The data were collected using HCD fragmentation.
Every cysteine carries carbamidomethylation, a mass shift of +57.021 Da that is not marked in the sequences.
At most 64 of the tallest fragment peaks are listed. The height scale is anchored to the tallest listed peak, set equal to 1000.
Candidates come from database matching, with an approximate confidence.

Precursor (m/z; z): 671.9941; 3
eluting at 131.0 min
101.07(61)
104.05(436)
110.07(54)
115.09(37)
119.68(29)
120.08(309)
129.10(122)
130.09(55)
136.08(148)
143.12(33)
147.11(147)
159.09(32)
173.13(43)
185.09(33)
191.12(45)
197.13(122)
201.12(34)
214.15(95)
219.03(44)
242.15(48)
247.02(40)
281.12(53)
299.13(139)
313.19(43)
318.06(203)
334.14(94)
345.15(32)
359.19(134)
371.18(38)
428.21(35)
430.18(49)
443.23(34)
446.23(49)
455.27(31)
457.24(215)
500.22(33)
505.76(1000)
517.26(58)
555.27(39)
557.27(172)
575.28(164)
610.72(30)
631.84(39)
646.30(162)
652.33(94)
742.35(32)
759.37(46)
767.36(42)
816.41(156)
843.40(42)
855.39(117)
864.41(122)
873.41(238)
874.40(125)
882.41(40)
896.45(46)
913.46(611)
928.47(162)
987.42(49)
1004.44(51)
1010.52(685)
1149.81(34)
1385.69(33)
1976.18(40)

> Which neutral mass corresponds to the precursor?
Using (m/z − 1.00728) × 3, the mass is 2012.960 Da.

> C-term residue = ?
Lysine (K).

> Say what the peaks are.
101.07 a1; 104.05 M immonium; 120.08 F immonium; 129.10 y1-H2O; 130.09 y1-NH3; 147.11 y1; 185.09 int(PS); 214.15 a2; 242.15 b2; 281.12 int(PSN-H2O); 299.13 int(PSN); 313.19 b3; 334.14 int(AFD); 359.19 y3; 428.21 y4-H2O; 430.18 int(PSNM); 443.23 b4-NH3; 446.23 y4; 457.24 y9 2+; 505.76 y10 2+; 517.26 y5; 557.27 b5-H2O; 575.28 b5; 646.30 y6; 742.35 b7-NH3; 759.37 b7; 816.41 y8; 855.39 b8-H2O; 873.41 b8; 896.45 y9-NH3; 913.46 y9; 987.42 b9-NH3; 1004.44 b9; 1010.52 y10

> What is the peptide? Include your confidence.
QIAFDPSNMPPGIEASPDK
Probability: 0.99
Other candidates: none in contention

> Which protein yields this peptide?
Catalase (CAT, P04040), residues 331 to 349.

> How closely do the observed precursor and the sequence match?
Referenced to the computed m/z of 671.9911, the error is +4.5 ppm.

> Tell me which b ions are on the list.
b2, b3, b5, b7, b8 and b9.